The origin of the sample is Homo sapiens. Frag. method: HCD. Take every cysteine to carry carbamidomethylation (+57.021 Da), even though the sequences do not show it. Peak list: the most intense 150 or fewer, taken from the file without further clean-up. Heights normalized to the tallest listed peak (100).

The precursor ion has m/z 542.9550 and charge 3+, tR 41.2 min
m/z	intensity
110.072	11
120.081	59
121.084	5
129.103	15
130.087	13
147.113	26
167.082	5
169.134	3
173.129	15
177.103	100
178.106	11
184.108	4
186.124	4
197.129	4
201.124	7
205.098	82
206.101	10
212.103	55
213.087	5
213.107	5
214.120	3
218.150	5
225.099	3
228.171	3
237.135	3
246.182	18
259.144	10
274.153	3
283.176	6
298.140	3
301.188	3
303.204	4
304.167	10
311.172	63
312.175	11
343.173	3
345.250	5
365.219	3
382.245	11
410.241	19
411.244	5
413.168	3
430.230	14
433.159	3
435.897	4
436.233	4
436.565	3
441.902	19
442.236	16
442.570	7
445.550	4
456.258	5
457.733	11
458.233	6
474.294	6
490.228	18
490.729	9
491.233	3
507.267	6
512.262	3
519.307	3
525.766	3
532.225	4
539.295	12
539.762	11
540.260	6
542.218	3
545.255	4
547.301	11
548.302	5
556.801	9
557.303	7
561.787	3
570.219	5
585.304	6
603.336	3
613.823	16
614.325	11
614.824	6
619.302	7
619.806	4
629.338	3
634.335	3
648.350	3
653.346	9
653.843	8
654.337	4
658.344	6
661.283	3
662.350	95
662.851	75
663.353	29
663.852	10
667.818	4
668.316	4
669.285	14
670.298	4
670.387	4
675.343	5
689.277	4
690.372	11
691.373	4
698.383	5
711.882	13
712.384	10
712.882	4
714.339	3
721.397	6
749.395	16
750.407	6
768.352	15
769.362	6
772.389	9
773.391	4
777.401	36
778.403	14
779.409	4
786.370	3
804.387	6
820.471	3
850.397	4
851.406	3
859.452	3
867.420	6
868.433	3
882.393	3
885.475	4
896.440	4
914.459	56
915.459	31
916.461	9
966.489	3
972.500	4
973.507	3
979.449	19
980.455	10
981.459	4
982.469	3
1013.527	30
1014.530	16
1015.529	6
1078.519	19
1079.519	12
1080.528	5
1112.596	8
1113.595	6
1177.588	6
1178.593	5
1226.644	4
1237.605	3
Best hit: GFVPNVVHSSEEVVK (prob. 99%)
Modifications: none; Formula: C73H115N19O23; Explained intensity: 72%; Species: Homo sapiens; Neutral mass: 1625.843 Da; Stretches of unproven order: G1-F2
Peak identities:
mz,ion
110.07,Imm-H
120.08,Imm-F
121.08,Imm-F iso1
129.10,y1-H2O
130.09,y1-NH3
147.11,y1
169.13,internal VP-CO
173.13,y3++
177.10,a2
178.11,a2 iso1
184.11,internal PN-CO
186.12,internal NV-CO
197.13,internal VP
205.10,b2
206.10,b2 iso1
212.10,internal PN
213.11,internal PN iso1
214.12,internal NV
225.10,internal HS
228.17,y2-H2O
237.14,internal VH
246.18,y2
304.17,b3
311.17,internal VPN
312.18,internal VPN iso1
345.25,y3
410.24,internal VPNV
411.24,internal VPNV iso1
433.16,internal SSEE
441.90,y12+++
442.24,y12+++ iso1
442.57,y12+++ iso2
457.73,y8++
458.23,y8++ iso1
474.29,y4
507.27,y9++
547.30,internal PNVVH
548.30,internal PNVVH iso1
556.80,y10++
557.30,y10++ iso1
603.34,y5
613.82,y11++
614.33,y11++ iso1
614.82,y11++ iso2
634.34,internal PNVVHS
653.35,y12-H2O++
653.84,y12-H2O++ iso1
662.35,y12++
662.85,y12++ iso1
663.35,y12++ iso2
663.85,y12++ iso3
690.37,y6
691.37,y6 iso1
711.88,y13++
712.38,y13++ iso1
712.88,y13++ iso2
777.40,y7
778.40,y7 iso1
779.41,y7 iso2
914.46,y8
915.46,y8 iso1
916.46,y8 iso2
1013.53,y9
1014.53,y9 iso1
1015.53,y9 iso2
1112.60,y10
1113.60,y10 iso1
1226.64,y11